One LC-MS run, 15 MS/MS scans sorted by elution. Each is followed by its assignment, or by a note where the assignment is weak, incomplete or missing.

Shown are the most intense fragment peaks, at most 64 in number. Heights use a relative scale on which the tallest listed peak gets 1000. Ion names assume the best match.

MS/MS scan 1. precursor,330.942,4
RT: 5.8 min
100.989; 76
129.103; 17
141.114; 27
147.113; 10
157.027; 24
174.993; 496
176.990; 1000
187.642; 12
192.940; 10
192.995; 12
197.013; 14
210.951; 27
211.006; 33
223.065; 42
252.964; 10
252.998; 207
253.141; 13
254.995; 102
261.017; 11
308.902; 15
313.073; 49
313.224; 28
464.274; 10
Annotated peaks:
- y1 +K, 147.113
- y3(2+) +VK, 187.642
- b4, 464.274
- y1-H2O, 129.103
Top hit: RHLGPSPSDVKK
Match confidence: high

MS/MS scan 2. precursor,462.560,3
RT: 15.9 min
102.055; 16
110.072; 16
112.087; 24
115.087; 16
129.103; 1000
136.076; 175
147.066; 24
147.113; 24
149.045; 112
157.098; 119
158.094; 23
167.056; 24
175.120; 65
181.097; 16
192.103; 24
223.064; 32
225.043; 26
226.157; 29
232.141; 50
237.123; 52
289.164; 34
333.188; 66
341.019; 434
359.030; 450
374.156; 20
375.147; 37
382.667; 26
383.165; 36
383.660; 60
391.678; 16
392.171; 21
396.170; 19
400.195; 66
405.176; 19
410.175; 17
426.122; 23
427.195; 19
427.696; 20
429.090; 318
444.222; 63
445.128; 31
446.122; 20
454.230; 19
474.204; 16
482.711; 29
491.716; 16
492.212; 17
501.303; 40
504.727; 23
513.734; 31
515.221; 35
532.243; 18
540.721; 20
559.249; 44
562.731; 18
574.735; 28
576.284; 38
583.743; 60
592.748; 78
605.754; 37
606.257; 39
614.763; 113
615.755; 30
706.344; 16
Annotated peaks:
- y1 +K, 147.113
- y4 +PKE, 501.303
- y1-H2O, 129.103
- b3-H2O, 410.175
- a2, 237.123
- immonium E, 102.055
- immonium Y, 136.076
Top hit: YTYQDDVPKEK
Match confidence: low

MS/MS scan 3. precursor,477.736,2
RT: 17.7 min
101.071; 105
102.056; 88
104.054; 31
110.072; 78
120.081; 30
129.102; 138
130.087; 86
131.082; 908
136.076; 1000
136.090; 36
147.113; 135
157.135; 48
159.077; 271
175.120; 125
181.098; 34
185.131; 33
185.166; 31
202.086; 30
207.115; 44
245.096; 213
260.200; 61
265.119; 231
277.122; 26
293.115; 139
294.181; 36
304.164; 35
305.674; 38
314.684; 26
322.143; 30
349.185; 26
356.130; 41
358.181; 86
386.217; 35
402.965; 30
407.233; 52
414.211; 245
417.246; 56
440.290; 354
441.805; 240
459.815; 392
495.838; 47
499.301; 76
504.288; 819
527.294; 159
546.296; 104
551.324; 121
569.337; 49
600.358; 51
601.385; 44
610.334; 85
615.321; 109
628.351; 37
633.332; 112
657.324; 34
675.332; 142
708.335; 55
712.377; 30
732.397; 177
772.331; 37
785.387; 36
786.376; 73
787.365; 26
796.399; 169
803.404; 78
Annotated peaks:
- y1 +K, 147.113
- y2 +I, 260.200
- y3 +M(+15.99), 407.233
- y4 +P, 504.288
- y5 +E, 633.332
- y6 +Y, 796.399
- b2 +SA, 159.077
- b3 +Y, 322.143
- y1-H2O, 129.102
- y1-NH3, 130.087
- y4-CH4SO, 440.290
- y5-CH4SO, 569.337
- y5-H2O, 615.321
- y6-CH4SO, 732.397
- a2, 131.082
- internal PM(+15.99), 245.096
- internal YE-CO, 265.119
- internal YE, 293.115
- internal PM(+15.99)I, 358.181
- immonium E, 102.056
- immonium M, 104.054
- immonium Y, 136.076
Top hit: SAYEPM(+15.99)IK
Match confidence: very high

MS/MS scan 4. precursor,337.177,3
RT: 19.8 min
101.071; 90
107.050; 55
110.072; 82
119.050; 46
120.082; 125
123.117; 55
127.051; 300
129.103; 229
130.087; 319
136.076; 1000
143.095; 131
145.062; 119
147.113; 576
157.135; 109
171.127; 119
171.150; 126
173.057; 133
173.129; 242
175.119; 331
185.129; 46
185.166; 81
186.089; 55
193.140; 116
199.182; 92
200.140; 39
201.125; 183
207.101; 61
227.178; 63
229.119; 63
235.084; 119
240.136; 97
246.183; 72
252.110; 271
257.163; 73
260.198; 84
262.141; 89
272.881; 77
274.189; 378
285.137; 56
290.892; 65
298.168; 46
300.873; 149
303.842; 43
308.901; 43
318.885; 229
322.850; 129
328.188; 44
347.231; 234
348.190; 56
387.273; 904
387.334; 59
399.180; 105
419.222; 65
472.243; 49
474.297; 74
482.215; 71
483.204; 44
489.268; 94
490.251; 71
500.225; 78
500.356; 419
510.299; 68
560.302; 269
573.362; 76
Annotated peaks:
- y1 +K, 147.113
- y2 +I, 260.198
- y3 +S, 347.231
- y4 +Y, 510.299
- b2 +NH, 252.110
- b3 +F, 399.180
- b4 +T, 500.225
- y1-H2O, 129.103
- y1-NH3, 130.087
- b2-NH3, 235.084
- b4-H2O, 482.215
- b4-NH3, 483.204
- immonium H, 110.072
- immonium F, 120.082
- immonium Y, 136.076
Top hit: NHFTYSIK
Match confidence: very high

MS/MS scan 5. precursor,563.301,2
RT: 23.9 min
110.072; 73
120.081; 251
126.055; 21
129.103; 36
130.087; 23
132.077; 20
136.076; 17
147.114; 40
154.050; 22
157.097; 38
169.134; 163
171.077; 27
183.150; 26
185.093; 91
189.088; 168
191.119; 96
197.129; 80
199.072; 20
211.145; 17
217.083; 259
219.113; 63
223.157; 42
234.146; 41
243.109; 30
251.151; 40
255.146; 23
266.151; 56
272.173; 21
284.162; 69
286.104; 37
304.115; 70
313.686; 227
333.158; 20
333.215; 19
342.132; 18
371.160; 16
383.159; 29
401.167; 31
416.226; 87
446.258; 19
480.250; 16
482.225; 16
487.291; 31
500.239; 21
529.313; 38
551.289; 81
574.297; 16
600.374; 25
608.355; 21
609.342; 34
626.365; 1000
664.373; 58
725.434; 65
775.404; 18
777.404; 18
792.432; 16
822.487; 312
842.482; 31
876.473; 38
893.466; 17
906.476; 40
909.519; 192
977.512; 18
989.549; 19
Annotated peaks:
- y2 +PR, 272.173
- y4 +GS, 416.226
- y5 +L, 529.313
- y6 +P, 626.365
- y6(2+), 313.686
- y7 +V, 725.434
- y8 +P, 822.487
- y9 +S, 909.519
- b2 +SE, 217.083
- b3 +S, 304.115
- b4 +P, 401.167
- b5 +V, 500.239
- y2-NH3, 255.146
- y6-H2O, 608.355
- y6-NH3, 609.342
- y9-H2O(2+), 446.258
- b2-H2O, 199.072
- b3-H2O, 286.104
- b4-H2O, 383.159
- b5-H2O, 482.225
- a2, 189.088
- internal SP-CO, 157.097
- internal PV-CO, 169.134
- internal PL-CO, 183.150
- internal SP, 185.093
- internal PV, 197.129
- internal PL, 211.145
- internal SPV-H2O, 266.151
- internal SPV, 284.162
Top hit: SESPVPLGSPR
Match confidence: very high

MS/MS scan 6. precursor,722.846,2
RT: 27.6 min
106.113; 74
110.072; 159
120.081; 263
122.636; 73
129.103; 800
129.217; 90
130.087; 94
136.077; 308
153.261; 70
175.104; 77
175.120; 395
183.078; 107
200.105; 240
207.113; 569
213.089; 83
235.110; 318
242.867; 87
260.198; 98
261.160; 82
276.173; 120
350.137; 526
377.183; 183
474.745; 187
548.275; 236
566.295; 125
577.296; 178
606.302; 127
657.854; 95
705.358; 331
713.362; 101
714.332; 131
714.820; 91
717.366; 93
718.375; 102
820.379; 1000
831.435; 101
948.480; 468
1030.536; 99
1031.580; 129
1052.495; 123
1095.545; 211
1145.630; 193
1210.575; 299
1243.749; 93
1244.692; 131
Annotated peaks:
- y1 +R, 175.120
- y3 +SD, 377.183
- y5 +TV, 577.296
- y6 +Q, 705.358
- y7 +D, 820.379
- y8 +K, 948.480
- y8(2+), 474.745
- y9 +F, 1095.545
- y9(2+), 548.275
- y10 +D, 1210.575
- b2 +SF, 235.110
- b3 +D, 350.137
- a2, 207.113
- parent-NH3(2+), 714.332
- internal FK, 276.173
- immonium F, 120.081
Top hit: SFDFKDQTVSDR
Match confidence: high

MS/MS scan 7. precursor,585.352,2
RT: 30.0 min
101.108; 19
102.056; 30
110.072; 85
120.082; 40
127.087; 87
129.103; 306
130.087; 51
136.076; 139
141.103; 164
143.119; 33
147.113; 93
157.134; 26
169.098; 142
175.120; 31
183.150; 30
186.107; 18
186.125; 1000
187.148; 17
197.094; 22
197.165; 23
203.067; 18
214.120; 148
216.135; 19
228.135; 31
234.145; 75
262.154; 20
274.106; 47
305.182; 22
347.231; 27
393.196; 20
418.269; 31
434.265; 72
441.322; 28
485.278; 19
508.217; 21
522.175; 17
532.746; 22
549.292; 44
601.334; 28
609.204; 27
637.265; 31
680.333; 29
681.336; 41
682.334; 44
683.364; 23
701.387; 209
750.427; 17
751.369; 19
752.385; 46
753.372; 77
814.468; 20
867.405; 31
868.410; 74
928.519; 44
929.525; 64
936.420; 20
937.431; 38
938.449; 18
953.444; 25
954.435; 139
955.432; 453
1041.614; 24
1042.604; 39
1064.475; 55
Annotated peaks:
- y1 +K, 147.113
- y3 +GT, 305.182
- y4 +L, 418.269
- y7 +PGE, 701.387
- y8 +I, 814.468
- y9 +N, 928.519
- y10 +L, 1041.614
- y1-H2O, 129.103
- y1-NH3, 130.087
- y7-H2O, 683.364
- a1, 101.108
- immonium E, 102.056
Top hit: KLNIPGELGTK
Match confidence: high

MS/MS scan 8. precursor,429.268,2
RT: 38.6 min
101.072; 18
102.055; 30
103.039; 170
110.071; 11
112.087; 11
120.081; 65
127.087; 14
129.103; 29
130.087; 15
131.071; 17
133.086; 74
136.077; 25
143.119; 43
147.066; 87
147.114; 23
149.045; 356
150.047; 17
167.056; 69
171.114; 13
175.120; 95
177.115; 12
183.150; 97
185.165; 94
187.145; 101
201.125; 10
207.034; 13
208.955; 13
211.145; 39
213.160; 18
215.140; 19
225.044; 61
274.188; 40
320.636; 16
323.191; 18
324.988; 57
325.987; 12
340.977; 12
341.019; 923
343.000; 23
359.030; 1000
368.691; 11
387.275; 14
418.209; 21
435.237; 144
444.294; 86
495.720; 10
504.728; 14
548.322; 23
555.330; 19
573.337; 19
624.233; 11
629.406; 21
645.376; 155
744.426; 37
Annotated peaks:
- y1 +R, 175.120
- y3 +PY, 435.237
- y4 +L, 548.322
- y5 +P, 645.376
- y5(2+), 323.191
- b2 +LV, 213.160
- y3-NH3, 418.209
- a2, 185.165
- immonium R-NH3, 112.087
- immonium Y, 136.077
Top hit: LVPLPYR
Match confidence: high

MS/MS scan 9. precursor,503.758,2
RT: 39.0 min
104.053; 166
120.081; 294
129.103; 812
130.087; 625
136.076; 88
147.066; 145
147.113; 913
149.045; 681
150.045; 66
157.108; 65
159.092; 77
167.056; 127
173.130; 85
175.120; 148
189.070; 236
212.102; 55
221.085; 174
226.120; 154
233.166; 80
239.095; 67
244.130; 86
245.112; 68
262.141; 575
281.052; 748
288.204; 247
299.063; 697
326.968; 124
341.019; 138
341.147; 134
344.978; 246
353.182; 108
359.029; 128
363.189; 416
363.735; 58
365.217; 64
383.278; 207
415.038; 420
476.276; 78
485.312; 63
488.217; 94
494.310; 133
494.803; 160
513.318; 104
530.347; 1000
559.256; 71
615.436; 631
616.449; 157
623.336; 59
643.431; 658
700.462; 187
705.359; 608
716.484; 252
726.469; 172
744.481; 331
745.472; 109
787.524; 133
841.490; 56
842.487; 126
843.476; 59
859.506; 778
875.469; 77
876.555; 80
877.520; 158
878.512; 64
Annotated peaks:
- y1 +K, 147.113
- y3 +FA, 365.217
- y6 +PNE, 705.359
- y6(2+), 353.182
- y8 +GI, 875.469
- b2 +MG, 189.070
- y1-H2O, 129.103
- y1-NH3, 130.087
- immonium M, 104.053
- immonium F, 120.081
Top hit: MGIPNEFAK
Match confidence: very high
Apparently also in the isolation window: RLLFITDK (2+, m/z 503.31): y2 262.141, y3 363.189, b3 383.278, y4 476.276, b4 530.347, b5 643.431, b6 744.481, b7 859.506

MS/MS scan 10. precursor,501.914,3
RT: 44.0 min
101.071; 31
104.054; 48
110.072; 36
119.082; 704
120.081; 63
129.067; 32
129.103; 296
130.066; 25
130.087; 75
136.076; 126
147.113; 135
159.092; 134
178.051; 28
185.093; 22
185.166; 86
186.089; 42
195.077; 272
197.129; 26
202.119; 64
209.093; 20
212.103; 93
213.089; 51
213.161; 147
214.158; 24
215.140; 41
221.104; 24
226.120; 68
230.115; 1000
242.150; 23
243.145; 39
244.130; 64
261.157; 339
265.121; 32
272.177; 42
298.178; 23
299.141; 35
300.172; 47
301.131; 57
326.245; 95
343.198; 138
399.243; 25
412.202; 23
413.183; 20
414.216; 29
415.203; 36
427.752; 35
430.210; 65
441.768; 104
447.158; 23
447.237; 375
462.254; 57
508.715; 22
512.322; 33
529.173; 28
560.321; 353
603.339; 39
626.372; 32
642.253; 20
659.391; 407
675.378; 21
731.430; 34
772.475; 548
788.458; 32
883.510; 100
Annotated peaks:
- y1 +K, 147.113
- y5, 603.339
- y6 +K, 731.430
- b4, 529.173
- b5 +I, 642.253
- b8(2+) +MKD, 508.715
- y1-H2O, 129.103
- y1-NH3, 130.087
- y2-H2O, 244.130
- b2-CH4SO, 221.104
- immonium M, 104.054
- immonium H, 110.072
Top hit: M(+15.99)HEDIMKDLLDK
Match confidence: high
Apparently also in the isolation window: TQIVLWNK (2+, m/z 501.29): b2 230.115, y2 261.157, b3 343.198, y3 447.237, y4 560.321, y5 659.391, y6 772.475

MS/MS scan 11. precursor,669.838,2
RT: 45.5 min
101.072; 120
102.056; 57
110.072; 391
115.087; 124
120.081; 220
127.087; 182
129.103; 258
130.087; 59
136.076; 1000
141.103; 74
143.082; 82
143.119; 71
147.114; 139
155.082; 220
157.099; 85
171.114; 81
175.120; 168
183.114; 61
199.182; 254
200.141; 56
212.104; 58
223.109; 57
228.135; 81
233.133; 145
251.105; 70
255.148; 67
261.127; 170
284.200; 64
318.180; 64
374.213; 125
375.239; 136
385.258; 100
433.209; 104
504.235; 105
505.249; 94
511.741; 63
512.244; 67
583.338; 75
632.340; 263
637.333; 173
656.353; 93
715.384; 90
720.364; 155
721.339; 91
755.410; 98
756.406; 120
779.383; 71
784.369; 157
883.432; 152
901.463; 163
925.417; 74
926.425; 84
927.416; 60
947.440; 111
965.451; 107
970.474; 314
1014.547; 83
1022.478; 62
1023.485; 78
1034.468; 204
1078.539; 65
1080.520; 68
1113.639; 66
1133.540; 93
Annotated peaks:
- y1 +R, 175.120
- y6, 632.340
- y7 +M(+15.99), 779.383
- y8 +W, 965.451
- y9 +L, 1078.539
- b2 +M(+15.99)L, 261.127
- b3 +L, 374.213
- y8-CH4SO, 901.463
- y8-H2O, 947.440
- y9-CH4SO, 1014.547
- a2, 233.133
Top hit: M(+15.99)LLWM(+15.99)PSTTAR
Match confidence: high

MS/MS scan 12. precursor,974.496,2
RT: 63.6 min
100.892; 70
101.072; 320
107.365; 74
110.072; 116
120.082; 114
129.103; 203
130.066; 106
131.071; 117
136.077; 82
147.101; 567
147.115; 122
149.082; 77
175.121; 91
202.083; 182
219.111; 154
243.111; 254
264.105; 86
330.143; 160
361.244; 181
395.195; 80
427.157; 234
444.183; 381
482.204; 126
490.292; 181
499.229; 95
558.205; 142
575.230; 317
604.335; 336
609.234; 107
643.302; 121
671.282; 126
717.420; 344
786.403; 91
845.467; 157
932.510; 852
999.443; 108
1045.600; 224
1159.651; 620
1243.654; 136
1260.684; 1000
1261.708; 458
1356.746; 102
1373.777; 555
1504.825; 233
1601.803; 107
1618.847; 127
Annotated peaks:
- y1 +K, 147.115
- y3 +TL, 361.244
- y4 +E, 490.292
- y5 +N, 604.335
- y6 +L, 717.420
- y7 +Q, 845.467
- y8 +S, 932.510
- y9 +L, 1045.600
- y10 +N, 1159.651
- y11 +T, 1260.684
- y12 +L, 1373.777
- y13 +M, 1504.825
- y14 +N, 1618.847
- b2 +SN, 202.083
- b3 +Q, 330.143
- b4 +N, 444.183
- b5 +M, 575.230
- y1-H2O, 129.103
- y11-NH3, 1243.654
- y12-NH3, 1356.746
- y14-NH3, 1601.803
- b4-NH3, 427.157
- b5-NH3, 558.205
- b6-NH3, 671.282
- b9-NH3, 999.443
- internal NQ, 243.111
- immonium Q, 101.072
Top hit: SNQNMLTNLSQLNETLK
Match confidence: very high

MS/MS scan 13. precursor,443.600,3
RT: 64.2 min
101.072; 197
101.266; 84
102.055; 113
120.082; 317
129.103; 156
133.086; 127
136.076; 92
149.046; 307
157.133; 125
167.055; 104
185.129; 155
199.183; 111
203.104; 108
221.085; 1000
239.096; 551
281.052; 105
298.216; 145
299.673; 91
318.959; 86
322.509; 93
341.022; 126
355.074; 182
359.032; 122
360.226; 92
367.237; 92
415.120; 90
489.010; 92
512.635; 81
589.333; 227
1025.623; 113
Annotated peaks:
- y3 +VNK, 360.226
- y6 +GAT, 589.333
- b2 +LA, 185.129
- b3 +L, 298.216
- y1-H2O, 129.103
- a2, 157.133
- immonium E, 102.055
Top hit: LALLESLGATVNK
Match confidence: high

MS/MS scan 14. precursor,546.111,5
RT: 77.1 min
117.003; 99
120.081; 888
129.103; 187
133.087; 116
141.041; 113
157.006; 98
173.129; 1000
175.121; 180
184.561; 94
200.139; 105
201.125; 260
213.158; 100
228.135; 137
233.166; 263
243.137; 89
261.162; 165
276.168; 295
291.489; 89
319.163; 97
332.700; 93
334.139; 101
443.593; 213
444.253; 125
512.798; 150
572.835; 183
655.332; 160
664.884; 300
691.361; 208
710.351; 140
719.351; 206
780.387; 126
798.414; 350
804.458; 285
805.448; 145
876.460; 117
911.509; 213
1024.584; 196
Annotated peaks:
- y1 +R, 175.121
- y5, 691.361
- y6 +L, 804.458
- y9(2+) +LNL, 572.835
- y11(2+) +PS, 664.884
- y11(3+), 443.593
- b2 +SL, 201.125
- b7, 798.414
- b8 +I, 911.509
- b9 +L, 1024.584
- b9(2+), 512.798
- b7-H2O, 780.387
- a2, 173.129
- internal NI, 228.135
- internal LF-CO, 233.166
- internal LE, 243.137
- internal LF, 261.162
- immonium F, 120.081
Top hit: SLRPETNILFLNPSLNLLEHLHR
Match confidence: high

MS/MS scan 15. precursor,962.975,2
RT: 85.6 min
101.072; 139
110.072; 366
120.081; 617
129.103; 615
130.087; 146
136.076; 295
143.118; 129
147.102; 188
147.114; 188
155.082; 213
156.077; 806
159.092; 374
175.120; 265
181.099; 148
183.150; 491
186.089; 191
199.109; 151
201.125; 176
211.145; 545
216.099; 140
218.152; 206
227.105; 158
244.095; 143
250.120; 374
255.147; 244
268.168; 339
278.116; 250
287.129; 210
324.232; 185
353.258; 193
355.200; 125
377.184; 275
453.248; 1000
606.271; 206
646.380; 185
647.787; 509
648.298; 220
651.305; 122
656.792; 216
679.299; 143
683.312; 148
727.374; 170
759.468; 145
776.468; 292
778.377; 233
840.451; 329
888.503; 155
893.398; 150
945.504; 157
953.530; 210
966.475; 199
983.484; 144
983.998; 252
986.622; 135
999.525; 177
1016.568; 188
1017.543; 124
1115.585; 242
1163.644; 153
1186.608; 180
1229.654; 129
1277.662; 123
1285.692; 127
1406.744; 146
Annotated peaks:
- y1 +K, 147.114
- b2 +NY, 278.116
- b3 +V, 377.184
- y1-H2O, 129.103
- y1-NH3, 130.087
- a2, 250.120
- immonium Q, 101.072
- immonium Y, 136.076
Top hit: NYVLSQLEDYLYYNK
Match confidence: low

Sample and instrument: Origin (species): Saccharomyces cerevisiae. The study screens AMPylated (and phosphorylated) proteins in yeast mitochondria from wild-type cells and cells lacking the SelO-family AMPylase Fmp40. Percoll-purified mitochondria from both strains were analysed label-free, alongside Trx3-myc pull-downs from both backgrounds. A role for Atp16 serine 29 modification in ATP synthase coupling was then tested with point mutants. Protein digestion was performed with trypsin. Fragment ions were generated by HCD.